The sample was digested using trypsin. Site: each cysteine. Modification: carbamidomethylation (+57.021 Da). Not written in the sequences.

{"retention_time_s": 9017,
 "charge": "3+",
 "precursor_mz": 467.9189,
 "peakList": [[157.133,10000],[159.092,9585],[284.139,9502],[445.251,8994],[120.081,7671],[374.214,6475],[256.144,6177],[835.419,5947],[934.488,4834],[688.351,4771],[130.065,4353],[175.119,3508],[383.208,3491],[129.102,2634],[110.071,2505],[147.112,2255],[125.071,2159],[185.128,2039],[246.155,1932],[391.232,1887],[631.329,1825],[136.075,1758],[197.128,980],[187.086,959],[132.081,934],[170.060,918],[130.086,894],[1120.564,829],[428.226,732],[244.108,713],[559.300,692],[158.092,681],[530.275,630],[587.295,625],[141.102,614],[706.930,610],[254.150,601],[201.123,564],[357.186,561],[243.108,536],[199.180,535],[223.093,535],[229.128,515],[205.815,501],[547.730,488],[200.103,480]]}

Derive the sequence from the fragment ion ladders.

The neutral mass calculated from the precursor m/z 467.9189 and charge 3+ is 1400.735 Da.

y ions, from the C-terminus, starting at water plus a proton (19.018):
y1 175.119: +156.101 = R
y2 246.155: +71.036 = A
y3 374.214: +128.059 = Q
y4 445.251: +71.037 = A
y5 631.329: +186.078 = W
y6 688.351: +57.022 = G
y7 835.419: +147.068 = F
y8 934.488: +99.069 = V
y9 1120.564: +186.076 = W
Mass difference, last y ion to MH+: 281.18 = residues left unassigned

Putting the steps together: (281.18 Da)WVFGWAQAR. This is not a full sequence.

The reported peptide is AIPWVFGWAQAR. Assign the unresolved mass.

281.18 = AIP (calculated 281.174)
Whole peptide: calculated 1400.735 Da, measured 1400.735.

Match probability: 0.99
Explained peaks:
- 175.119: y1
- 246.155: y2
- 374.214: y3
- 445.251: y4
- 631.329: y5
- 688.351: y6
- 835.419: y7
- 934.488: y8
- 1120.564: y9
- 185.128: b2
- 158.092: y1-NH3
- 229.128: y2-NH3
- 357.186: y3-NH3
- 428.226: y4-NH3
- 157.133: a2
- 200.103: internal AQ
- 244.108: internal GW
- 256.144: internal PW-CO
- 284.139: internal PW
- 383.208: internal PWV
- 530.275: internal PWVF
- 587.295: internal PWVFG
- 120.081: Imm-F
- 159.092: Imm-W